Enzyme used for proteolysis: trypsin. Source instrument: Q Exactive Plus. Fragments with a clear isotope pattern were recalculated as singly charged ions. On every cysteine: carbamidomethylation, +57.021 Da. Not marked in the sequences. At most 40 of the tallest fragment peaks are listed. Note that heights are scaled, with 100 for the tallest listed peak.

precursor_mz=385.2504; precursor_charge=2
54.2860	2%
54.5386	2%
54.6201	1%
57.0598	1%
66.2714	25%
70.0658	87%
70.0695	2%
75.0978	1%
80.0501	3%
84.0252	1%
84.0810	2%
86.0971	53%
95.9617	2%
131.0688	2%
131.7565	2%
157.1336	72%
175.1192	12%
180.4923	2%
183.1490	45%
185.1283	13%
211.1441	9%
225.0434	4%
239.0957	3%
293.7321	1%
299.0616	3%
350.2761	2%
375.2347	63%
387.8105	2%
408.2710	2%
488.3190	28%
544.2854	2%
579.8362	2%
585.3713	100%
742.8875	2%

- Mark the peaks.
  175.1192 [y(1)], 375.2347 [y(3)], 488.3190 [y(4)], 585.3713 [y(5)], 185.1283 [b(2)], 157.1336 [a(2)], 183.1490 [int. LP-28], 211.1441 [int. LP], 70.0658 [imm. P], 86.0971 [imm. L/I]

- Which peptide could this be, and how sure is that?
  ALPISIR
Chance of being right: 0.95

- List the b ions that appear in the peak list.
  b2.

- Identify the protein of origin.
  DNA-directed RNA polymerase subunit Rpo6 (rpoK, A0A060HNC6), residues 114 to 120.

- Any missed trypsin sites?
  None present.